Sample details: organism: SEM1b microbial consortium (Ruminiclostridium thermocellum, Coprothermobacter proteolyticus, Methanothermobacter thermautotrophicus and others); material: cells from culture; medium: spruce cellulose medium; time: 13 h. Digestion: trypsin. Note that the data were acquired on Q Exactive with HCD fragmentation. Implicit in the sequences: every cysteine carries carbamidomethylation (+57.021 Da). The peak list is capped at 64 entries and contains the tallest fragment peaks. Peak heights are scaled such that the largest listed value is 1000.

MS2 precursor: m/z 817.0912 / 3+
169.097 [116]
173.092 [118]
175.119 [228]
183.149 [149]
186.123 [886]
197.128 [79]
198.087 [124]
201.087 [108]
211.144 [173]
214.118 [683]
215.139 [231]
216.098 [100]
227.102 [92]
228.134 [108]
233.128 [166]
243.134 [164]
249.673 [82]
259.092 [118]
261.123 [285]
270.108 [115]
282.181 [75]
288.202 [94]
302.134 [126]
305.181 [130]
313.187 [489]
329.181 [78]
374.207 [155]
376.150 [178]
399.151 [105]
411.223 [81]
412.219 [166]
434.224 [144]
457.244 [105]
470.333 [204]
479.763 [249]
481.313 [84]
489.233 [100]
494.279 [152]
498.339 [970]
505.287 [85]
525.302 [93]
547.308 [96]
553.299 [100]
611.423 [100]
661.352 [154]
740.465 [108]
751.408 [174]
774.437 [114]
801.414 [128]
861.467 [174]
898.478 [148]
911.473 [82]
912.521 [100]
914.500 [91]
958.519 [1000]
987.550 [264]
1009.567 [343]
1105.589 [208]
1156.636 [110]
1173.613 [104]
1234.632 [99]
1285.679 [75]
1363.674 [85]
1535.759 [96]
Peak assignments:
305.181,y3 +SAK
434.224,y4 +E
547.308,y5 +I
661.352,y6 +N
774.437,y7 +L
861.467,y8 +S
958.519,y9 +P
479.763,y9^2+
1105.589,y10 +F
553.299,y10^2+
1234.632,y11 +E
1363.674,y12 +E
1535.759,y14 +TA
214.118,b2 +NV
313.187,b3 +V
801.414,b7
914.500,b8 +I
186.123,a2
173.092,int TA
197.128,int IT-H2O
201.087,int AE
215.139,int IT
228.134,int LN
233.128,int PY-CO
243.134,int IE
259.092,int EE
261.123,int PY
302.134,int TAE
374.207,int PYI
376.150,int DPY
412.219,int PSLN
489.233,int IDPY
525.302,int PSLNI
Suggested sequence: NVVIDPYITAEEFPSLNIESAK
Estimated probability: 0.99
Modified residues: none
Formula: C111H173N25O37
Theoretical neutral mass: 2448.2424 Da
Share of listed intensity explained: 60%
Backbone bonds with an ion: 14 of 21
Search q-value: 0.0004
Source protein: Glucose-1-phosphate adenylyltransferase (glgC, A3DK82)
Residues: 396-417
Observed mass: 2448.252 Da